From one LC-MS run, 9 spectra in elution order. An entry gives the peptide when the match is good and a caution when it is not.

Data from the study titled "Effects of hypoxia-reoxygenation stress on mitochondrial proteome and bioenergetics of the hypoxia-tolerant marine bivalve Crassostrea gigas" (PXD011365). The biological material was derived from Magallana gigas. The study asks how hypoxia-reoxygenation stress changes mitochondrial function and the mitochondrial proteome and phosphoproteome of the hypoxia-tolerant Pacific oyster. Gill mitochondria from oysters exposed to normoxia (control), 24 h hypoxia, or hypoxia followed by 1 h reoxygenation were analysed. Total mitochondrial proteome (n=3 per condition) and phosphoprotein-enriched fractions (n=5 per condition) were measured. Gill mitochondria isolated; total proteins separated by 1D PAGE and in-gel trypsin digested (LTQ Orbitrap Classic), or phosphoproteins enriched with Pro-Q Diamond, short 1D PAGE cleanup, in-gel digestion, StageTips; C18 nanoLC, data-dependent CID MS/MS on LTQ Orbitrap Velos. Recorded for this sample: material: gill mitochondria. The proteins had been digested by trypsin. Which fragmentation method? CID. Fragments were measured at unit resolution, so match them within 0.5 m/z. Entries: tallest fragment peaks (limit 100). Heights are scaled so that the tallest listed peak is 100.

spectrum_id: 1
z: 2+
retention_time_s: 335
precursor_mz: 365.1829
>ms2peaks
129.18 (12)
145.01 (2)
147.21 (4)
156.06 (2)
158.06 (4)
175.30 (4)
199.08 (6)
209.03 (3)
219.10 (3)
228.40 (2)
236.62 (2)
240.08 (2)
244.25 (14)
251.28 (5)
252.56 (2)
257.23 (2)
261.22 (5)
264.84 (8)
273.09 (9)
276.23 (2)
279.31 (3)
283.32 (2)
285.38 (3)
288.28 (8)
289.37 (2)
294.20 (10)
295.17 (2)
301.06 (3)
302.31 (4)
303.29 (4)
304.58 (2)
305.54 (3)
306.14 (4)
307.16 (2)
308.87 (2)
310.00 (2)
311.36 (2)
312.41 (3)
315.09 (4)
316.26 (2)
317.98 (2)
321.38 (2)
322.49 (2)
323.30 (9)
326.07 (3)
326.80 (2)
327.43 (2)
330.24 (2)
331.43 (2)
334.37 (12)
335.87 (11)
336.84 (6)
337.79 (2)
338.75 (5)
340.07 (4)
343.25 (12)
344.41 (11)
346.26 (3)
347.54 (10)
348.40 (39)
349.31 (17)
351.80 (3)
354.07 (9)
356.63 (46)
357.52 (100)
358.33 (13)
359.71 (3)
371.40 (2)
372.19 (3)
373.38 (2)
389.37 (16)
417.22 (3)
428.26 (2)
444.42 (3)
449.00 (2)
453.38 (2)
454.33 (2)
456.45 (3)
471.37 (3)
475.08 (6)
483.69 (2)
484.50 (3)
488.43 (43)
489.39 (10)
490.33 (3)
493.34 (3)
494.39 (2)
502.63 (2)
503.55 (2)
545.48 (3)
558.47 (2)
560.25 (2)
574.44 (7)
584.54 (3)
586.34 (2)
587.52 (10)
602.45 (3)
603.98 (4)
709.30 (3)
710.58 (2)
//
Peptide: no peptide assigned

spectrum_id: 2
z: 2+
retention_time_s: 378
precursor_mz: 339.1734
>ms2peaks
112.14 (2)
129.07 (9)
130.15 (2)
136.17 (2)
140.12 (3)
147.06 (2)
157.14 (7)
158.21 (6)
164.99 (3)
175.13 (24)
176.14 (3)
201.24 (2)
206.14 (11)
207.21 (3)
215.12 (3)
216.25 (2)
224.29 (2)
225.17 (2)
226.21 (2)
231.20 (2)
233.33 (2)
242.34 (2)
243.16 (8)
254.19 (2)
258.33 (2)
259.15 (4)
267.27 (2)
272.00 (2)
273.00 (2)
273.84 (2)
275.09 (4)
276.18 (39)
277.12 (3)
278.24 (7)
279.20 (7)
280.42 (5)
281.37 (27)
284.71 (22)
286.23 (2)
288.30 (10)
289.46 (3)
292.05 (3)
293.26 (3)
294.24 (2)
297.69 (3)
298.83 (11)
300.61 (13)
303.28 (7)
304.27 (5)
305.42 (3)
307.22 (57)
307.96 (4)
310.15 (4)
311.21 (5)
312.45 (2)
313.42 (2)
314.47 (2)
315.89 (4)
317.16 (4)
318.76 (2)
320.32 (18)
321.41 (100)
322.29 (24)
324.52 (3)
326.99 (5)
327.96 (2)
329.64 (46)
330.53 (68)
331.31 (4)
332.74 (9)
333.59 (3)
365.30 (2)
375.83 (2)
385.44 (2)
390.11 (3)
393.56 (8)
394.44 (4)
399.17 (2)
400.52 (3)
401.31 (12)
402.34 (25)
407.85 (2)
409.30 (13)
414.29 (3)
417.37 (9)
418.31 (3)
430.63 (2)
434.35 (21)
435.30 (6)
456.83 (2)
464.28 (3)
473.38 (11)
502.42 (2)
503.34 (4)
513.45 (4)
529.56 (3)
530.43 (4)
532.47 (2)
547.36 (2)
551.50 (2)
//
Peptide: unidentified

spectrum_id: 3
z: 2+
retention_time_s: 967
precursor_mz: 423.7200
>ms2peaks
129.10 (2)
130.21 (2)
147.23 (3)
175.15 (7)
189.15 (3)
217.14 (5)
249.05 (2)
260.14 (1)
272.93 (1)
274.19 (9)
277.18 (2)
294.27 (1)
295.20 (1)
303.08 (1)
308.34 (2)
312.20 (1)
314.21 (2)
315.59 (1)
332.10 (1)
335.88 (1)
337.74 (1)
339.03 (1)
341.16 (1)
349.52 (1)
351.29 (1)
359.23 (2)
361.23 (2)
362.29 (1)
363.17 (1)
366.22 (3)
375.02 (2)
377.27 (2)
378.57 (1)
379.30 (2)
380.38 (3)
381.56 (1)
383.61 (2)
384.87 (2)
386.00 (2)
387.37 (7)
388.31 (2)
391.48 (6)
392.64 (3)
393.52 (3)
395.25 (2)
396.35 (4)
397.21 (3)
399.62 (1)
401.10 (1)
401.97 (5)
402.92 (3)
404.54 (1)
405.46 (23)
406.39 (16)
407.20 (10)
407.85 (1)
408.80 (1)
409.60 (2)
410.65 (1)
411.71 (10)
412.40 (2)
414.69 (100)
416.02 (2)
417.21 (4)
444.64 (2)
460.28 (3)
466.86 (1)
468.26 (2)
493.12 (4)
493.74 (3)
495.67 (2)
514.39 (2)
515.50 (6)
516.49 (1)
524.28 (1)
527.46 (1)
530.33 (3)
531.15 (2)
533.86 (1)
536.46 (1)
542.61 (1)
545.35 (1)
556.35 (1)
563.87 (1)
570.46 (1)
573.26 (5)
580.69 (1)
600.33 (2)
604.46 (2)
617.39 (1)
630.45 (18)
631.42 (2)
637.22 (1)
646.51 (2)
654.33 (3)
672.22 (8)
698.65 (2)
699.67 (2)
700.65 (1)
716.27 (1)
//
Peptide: DTDQIVR (prob. 0.85); else another sequence or form (prob. 0.15)
Matched peaks: 414.69 = prec-H2O²⁺, 630.45 = y5, 274.19 = y2, 672.22 = b6, 175.15 = y1, 387.37 = y3, 515.50 = y4, 217.14 = b2, 573.26 = b5, 654.33 = b6-H2O, 366.22 = y6²⁺, 189.15 = a2, 460.28 = b4, 388.31 = y3 M+1, 631.42 = y5 M+1, 516.49 = y4 M+1

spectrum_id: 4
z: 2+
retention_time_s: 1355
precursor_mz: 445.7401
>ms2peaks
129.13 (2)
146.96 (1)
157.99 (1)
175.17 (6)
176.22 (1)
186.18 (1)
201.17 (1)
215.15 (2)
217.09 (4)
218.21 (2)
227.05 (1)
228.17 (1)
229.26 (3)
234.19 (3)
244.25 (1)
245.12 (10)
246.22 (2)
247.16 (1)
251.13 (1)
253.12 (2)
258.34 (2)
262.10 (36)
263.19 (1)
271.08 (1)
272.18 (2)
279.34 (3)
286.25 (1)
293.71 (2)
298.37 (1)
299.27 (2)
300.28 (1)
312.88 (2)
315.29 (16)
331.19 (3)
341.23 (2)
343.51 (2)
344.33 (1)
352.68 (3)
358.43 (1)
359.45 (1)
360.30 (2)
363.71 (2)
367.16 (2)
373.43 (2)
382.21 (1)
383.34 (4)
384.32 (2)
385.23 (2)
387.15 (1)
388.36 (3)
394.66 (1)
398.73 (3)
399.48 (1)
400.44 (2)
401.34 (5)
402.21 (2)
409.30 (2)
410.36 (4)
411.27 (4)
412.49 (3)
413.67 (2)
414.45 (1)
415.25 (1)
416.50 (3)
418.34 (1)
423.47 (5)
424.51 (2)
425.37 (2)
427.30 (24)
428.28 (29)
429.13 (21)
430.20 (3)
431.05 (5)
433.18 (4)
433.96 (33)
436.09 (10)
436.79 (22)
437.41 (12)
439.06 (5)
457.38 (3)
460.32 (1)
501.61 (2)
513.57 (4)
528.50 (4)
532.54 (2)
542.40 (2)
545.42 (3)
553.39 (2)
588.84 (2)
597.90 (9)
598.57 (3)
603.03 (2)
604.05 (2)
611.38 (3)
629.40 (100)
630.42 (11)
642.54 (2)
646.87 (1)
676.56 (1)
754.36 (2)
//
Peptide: none found

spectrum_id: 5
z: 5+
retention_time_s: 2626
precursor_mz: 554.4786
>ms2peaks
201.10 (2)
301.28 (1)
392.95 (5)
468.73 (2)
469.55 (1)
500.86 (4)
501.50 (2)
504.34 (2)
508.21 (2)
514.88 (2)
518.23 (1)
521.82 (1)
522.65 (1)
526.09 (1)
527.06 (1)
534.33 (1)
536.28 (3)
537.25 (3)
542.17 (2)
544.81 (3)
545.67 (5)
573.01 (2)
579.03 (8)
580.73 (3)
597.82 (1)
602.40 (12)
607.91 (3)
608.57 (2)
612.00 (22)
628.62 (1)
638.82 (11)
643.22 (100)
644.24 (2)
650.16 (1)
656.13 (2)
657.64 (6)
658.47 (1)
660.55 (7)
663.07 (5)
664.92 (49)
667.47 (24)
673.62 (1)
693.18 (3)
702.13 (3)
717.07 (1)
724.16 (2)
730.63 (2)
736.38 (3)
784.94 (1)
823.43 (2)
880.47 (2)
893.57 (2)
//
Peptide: LSYSVDRDVPDHAVVDSEEPVRQR (prob. 0.90)
Matched peaks: 612.00 = y16³⁺, 657.64 = y11²⁺, 392.95 = y6²⁺, 500.86 = y8²⁺, 607.91 = y10²⁺, 702.13 = y18³⁺, 508.21 = y13³⁺

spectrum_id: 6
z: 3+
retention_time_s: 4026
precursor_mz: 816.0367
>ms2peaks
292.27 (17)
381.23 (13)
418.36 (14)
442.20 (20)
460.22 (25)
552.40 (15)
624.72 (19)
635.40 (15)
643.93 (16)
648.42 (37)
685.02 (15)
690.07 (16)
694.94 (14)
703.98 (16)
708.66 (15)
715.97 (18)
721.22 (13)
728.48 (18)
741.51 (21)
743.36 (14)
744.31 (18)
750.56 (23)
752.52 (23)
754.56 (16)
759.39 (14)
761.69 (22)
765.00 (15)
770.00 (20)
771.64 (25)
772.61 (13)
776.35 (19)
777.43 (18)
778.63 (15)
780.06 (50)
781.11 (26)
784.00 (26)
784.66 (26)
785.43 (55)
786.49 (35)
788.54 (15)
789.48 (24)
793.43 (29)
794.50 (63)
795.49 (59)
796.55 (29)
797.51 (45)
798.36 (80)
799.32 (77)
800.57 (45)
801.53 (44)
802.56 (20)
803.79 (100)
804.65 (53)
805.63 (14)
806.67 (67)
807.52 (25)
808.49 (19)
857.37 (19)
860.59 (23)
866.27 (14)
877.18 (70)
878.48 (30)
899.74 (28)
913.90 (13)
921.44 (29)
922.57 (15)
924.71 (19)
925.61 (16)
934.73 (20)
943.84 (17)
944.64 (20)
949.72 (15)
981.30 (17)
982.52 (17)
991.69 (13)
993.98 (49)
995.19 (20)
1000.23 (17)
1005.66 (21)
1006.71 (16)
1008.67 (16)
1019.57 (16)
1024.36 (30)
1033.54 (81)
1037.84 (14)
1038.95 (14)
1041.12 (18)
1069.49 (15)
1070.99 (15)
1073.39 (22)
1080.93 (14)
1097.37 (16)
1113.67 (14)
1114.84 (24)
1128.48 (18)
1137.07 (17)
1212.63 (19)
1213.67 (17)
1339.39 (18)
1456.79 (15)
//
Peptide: GVATMPEIGYDNTGYGGDPAVYQA (prob. 0.90)
Matched peaks: 1033.54 = b21²⁺, 877.18 = y9, 785.43 = b15²⁺, 648.42 = y6, 899.74 = b18²⁺, 460.22 = b5, 1114.84 = b22²⁺, 442.20 = b5-H2O, 624.72 = b12²⁺, 703.98 = b14²⁺, 1019.57 = b10, 1097.37 = y11, 381.23 = y3

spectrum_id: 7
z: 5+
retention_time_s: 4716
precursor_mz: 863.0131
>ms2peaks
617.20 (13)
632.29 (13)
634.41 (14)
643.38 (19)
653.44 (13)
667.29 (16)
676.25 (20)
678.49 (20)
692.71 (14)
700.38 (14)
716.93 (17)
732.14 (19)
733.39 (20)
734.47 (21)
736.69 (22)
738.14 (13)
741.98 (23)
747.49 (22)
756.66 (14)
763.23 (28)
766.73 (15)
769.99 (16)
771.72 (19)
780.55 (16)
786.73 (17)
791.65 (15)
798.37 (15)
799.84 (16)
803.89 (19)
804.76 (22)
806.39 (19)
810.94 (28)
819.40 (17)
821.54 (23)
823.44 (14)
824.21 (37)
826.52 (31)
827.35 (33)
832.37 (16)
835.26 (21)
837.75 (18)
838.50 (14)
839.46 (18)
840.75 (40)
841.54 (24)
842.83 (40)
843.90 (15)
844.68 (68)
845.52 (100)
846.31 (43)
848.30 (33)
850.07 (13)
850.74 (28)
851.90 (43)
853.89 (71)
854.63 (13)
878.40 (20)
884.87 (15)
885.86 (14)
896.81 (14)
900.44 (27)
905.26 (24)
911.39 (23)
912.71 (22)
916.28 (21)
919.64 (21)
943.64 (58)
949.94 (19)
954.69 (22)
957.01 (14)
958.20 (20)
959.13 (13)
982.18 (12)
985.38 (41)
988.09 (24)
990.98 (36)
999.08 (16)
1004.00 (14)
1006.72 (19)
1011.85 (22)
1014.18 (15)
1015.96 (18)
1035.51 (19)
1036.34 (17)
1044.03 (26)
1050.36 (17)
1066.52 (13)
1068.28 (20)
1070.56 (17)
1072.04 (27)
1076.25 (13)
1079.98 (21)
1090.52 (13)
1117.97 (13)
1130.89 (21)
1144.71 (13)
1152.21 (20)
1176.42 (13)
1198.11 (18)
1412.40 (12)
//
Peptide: no peptide assigned

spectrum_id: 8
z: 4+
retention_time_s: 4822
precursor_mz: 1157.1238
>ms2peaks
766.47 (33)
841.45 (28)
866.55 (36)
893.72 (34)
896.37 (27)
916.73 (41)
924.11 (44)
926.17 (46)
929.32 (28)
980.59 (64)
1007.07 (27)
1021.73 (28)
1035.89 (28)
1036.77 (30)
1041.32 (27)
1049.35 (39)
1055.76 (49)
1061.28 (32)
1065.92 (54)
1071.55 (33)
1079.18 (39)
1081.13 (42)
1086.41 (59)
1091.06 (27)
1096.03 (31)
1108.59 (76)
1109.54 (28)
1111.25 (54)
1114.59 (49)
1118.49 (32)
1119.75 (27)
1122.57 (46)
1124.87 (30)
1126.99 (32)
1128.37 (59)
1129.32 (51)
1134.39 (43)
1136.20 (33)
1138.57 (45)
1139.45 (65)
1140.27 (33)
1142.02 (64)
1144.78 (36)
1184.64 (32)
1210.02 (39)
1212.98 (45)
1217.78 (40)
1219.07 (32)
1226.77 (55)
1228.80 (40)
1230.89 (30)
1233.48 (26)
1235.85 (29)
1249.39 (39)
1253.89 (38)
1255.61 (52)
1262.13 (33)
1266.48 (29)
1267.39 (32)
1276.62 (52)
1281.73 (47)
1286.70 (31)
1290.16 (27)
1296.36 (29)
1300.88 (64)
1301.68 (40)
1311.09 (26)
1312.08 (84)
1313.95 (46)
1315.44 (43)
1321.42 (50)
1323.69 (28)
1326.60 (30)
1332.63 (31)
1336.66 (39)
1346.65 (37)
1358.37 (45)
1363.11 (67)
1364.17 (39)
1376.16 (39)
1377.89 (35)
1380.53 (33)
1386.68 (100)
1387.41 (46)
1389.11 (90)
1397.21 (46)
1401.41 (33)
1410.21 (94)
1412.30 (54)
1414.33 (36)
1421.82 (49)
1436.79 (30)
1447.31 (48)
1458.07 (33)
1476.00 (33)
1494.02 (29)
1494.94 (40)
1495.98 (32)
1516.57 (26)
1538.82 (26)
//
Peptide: no peptide assigned

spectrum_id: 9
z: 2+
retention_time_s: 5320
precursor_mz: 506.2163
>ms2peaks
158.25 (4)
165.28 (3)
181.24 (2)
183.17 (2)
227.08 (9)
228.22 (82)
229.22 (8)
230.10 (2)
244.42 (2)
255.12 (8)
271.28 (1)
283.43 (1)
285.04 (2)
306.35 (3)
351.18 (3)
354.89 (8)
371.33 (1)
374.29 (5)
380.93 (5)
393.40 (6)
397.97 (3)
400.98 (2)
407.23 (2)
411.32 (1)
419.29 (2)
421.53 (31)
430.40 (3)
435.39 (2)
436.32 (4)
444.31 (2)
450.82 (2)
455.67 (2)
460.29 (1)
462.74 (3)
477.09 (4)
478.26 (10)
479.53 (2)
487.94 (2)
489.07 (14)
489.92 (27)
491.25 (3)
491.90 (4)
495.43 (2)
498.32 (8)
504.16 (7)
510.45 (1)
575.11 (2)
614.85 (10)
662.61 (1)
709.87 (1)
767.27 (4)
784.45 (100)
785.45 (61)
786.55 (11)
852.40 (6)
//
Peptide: none found